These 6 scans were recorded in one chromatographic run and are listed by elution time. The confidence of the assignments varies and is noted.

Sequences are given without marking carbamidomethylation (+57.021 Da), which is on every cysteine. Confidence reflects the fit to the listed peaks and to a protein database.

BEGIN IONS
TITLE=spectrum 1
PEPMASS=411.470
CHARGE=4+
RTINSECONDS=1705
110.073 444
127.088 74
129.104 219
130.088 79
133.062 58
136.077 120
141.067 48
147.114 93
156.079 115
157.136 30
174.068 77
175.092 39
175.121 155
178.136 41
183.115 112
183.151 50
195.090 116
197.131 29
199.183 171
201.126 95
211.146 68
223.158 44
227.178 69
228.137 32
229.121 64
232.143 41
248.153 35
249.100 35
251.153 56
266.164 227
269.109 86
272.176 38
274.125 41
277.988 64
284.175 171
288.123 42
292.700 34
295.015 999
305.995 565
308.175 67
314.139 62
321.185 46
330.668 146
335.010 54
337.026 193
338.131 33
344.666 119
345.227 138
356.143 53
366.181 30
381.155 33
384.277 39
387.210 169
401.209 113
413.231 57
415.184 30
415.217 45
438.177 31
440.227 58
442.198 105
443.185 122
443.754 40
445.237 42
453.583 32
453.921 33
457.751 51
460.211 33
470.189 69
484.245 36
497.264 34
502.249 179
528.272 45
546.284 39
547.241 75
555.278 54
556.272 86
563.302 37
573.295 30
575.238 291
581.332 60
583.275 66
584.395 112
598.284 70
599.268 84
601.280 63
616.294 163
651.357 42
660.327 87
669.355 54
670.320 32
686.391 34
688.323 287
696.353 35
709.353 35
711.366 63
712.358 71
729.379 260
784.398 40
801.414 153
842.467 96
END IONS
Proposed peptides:
1. LDQHGHIILNSMHK - 0.99
Protein's organism: Homo sapiens
Identified fragments: 147.114 (y1); 284.175 (y2); 415.217 (y3); 502.249 (y4); 616.294 (y5); 729.379 (y6); 842.467 (y7); 229.121 (b2); 688.323 (b6); 344.666 (b6^2+); 801.414 (b7); 401.209 (b7^2+); 457.751 (b8^2+); 129.104 (y1-18); 130.088 (y1-17); 266.164 (y2-18); 598.284 (y5-18); 599.268 (y5-17); 711.366 (y6-18); 712.358 (y6-17); 201.126 (a2); 660.327 (a6); 308.175 (internal GHI); 338.131 (internal SMH-18); 356.143 (internal SMH); 381.155 (internal DQH); 438.177 (internal DQHG); 445.237 (internal HGHI); 460.211 (internal QHGH); 470.189 (internal NSMH); 110.073 (H immonium)

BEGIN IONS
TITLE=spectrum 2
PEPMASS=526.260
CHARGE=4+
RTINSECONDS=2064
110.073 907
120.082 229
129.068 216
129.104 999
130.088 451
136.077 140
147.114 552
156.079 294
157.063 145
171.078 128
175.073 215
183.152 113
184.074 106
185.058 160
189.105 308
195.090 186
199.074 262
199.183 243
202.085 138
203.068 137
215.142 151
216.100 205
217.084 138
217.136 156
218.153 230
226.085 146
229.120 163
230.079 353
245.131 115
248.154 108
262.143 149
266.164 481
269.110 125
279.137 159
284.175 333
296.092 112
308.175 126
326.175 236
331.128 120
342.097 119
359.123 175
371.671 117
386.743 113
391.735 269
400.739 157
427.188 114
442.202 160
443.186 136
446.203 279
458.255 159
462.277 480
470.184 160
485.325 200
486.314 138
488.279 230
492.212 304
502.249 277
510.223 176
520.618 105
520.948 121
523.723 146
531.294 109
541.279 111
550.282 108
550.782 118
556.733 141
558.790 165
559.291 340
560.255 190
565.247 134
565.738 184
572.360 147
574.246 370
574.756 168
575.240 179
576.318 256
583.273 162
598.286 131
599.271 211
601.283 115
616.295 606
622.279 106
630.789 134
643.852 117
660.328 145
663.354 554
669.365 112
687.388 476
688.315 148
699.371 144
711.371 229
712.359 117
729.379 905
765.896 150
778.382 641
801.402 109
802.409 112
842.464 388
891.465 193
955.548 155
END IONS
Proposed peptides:
1. TNN(deam)ELDQHGHIILNSMHK - 0.60
2. TN(deam)NELDQHGHIILNSMHK - 0.35
3. TNNELDQ(deam)HGHIILNSMHK - 0.05
The fragments leave the site open.
Protein's organism: Homo sapiens
Identified fragments for the first candidate: 147.114 (y1); 284.175 (y2); 502.249 (y4); 616.295 (y5); 729.379 (y6); 842.464 (y7); 955.548 (y8); 643.852 (y11^2+); 216.100 (b2); 331.128 (b3); 574.246 (b10^2+); 630.789 (b11^2+); 129.104 (y1-18); 130.088 (y1-17); 266.164 (y2-18); 598.286 (y5-18); 599.271 (y5-17); 711.371 (y6-18); 712.359 (y6-17); 699.371 (y12-17^2+); 199.074 (b2-17); 565.247 (b10-18^2+); 565.738 (b10-17^2+); 622.279 (b11-17^2+); 308.175 (internal GHI); 359.123 (internal NN(deam)E); 470.184 (internal NSMH); 110.073 (H immonium)

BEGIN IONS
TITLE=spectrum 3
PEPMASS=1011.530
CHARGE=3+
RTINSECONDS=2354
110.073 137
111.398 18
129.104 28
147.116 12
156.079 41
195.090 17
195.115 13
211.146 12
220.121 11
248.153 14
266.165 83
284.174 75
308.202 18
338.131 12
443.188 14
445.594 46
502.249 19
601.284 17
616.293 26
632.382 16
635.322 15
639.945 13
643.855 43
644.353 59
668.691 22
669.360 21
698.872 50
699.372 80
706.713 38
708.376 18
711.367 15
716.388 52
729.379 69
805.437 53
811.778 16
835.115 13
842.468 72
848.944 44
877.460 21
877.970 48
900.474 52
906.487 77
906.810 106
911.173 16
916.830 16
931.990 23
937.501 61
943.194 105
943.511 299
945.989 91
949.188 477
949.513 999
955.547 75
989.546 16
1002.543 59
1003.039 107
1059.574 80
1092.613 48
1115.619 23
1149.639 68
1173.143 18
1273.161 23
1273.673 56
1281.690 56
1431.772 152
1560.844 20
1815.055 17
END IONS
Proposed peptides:
1. VSFEKVKLTNNELDQ(deam)HGHIILNSMHK - 0.50
2. VSFEKVKLTNN(deam)ELDQHGHIILNSMHK - 0.15
3. VSFEKVKLTN(deam)NELDQHGHIILNSMHK - 0.15
4. VSFEKVKLTNNELDQHGHIILNSMHK via the M+1 peak - 0.10
Protein's organism: Homo sapiens
Identified fragments for the first candidate: 147.116 (y1); 284.174 (y2); 502.249 (y4); 616.293 (y5); 729.379 (y6); 842.468 (y7); 955.547 (y8); 1092.613 (y9); 1149.639 (y10); 643.855 (y11^2+); 708.376 (y12^2+); 129.104 (y1-18); 266.165 (y2-18); 711.367 (y6-18); 699.372 (y12-18^2+); 110.073 (H immonium); 644.353 (y11^2+ isotope)

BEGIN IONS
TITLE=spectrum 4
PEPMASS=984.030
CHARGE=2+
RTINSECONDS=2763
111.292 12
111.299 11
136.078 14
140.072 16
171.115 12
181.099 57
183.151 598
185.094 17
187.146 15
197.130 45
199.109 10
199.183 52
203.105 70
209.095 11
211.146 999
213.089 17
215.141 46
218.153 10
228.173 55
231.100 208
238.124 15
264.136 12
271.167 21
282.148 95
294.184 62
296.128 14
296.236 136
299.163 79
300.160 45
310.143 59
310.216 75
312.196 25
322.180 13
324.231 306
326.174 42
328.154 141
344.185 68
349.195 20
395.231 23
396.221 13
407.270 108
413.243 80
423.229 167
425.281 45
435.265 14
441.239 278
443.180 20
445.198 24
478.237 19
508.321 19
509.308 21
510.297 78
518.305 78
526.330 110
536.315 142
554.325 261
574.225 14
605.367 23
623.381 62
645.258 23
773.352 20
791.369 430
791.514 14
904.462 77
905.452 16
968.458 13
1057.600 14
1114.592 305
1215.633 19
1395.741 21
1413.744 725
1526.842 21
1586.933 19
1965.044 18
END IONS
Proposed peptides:
1. TEPLIPTTPIIPSEEMAK - 0.99
Protein's organism: Homo sapiens
Identified fragments: 218.153 (y2); 349.195 (y3); 478.237 (y4); 791.369 (y7); 904.462 (y8); 1114.592 (y10); 1215.633 (y11); 1413.744 (y13); 1526.842 (y14); 231.100 (b2); 328.154 (b3); 441.239 (b4); 554.325 (b5); 773.352 (y7-18); 1395.741 (y13-18); 213.089 (b2-18); 310.143 (b3-18); 423.229 (b4-18); 536.315 (b5-18); 203.105 (a2); 300.160 (a3); 413.243 (a4); 526.330 (a5); 171.115 (internal PT-28); 181.099 (internal PT-18); 183.151 (internal PL-28); 185.094 (internal PS); 199.109 (internal PT); 211.146 (internal PL); 294.184 (internal IPT-18); 312.196 (internal IPT); 324.231 (internal PLI); 425.281 (internal LIPT); 443.180 (internal PSEE); 508.321 (internal PIIPS); 510.297 (internal PTTPI); 574.225 (internal PSEEM); 623.381 (internal PLIPTT); 645.258 (internal PSEEMA)

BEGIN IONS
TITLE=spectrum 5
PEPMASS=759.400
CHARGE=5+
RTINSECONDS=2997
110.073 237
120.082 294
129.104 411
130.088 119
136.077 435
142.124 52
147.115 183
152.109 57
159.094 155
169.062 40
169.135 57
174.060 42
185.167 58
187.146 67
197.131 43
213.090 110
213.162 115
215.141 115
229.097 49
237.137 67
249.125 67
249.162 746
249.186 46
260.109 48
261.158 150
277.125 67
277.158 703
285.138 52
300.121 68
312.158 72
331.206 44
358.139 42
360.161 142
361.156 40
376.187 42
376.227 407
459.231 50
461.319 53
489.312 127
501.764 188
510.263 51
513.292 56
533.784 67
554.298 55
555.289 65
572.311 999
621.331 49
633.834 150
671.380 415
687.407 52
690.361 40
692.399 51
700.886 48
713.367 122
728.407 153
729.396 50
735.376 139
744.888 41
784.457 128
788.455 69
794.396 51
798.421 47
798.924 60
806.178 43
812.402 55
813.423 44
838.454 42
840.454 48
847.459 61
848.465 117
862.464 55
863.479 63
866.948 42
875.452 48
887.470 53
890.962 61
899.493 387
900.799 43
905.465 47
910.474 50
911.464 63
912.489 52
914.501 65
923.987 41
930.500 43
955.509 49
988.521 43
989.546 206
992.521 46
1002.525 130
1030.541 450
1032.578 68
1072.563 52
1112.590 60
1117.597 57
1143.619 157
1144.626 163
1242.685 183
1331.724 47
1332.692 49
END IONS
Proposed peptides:
1. (carb)-GRRMFPTIRVSFSGVDPEAKYIVLMDIVPVDNK - 0.90
Protein's organism: Homo sapiens
Identified fragments: 147.115 (y1); 261.158 (y2); 376.187 (y3); 572.311 (y5); 671.380 (y6); 784.457 (y7); 899.493 (y8); 1030.541 (y9); 1143.619 (y10); 1242.685 (y11); 1002.525 (b8); 501.764 (b8^2+); 813.423 (b21^3+); 129.104 (y1-18); 130.088 (y1-17); 554.298 (y5-18); 555.289 (y5-17); 312.158 (internal VDP); 360.161 (internal LMD); 376.227 (internal YIV); 459.231 (internal VLMD); 489.312 (internal YIVL); 120.082 (F immonium); 136.077 (Y immonium); 1144.626 (y10 isotope)

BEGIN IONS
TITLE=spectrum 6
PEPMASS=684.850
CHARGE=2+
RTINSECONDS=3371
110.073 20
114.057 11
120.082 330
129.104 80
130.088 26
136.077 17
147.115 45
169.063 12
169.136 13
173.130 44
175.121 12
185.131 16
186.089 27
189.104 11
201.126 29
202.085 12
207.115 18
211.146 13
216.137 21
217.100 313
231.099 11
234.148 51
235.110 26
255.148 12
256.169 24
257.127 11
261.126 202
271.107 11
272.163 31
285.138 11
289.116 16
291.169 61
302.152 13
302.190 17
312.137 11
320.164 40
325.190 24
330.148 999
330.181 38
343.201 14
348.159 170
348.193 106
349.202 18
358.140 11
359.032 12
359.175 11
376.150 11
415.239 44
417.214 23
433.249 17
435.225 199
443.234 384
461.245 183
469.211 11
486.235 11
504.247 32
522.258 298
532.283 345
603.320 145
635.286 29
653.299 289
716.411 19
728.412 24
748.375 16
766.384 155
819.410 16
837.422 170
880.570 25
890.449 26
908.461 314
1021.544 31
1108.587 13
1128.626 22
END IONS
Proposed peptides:
1. (ac)-AFSIAALMSSGGSK - 0.99
Protein's organism: Homo sapiens
Identified fragments: 147.115 (y1); 234.148 (y2); 291.169 (y3); 348.193 (y4); 435.225 (y5); 522.258 (y6); 653.299 (y7); 766.384 (y8); 837.422 (y9); 908.461 (y10); 1021.544 (y11); 1108.587 (y12); 114.057 (b1); 261.126 (b2); 348.159 (b3); 461.245 (b4); 532.283 (b5); 603.320 (b6); 716.411 (b7); 129.104 (y1-18); 130.088 (y1-17); 216.137 (y2-18); 330.181 (y4-18); 417.214 (y5-18); 504.247 (y6-18); 635.286 (y7-18); 748.375 (y8-18); 819.410 (y9-18); 890.449 (y10-18); 330.148 (b3-18); 443.234 (b4-18); 320.164 (a3); 433.249 (a4); 173.130 (internal SI-28); 185.131 (internal IA); 201.126 (internal SI); 202.085 (internal SGG); 207.115 (internal FS-28); 217.100 (internal FS-18); 235.110 (internal FS); 256.169 (internal IAA); 272.163 (internal SIA); 289.116 (internal SSGG); 343.201 (internal SIAA); 120.082 (F immonium)

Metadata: The specimen is from Homo sapiens. These are HCD spectra.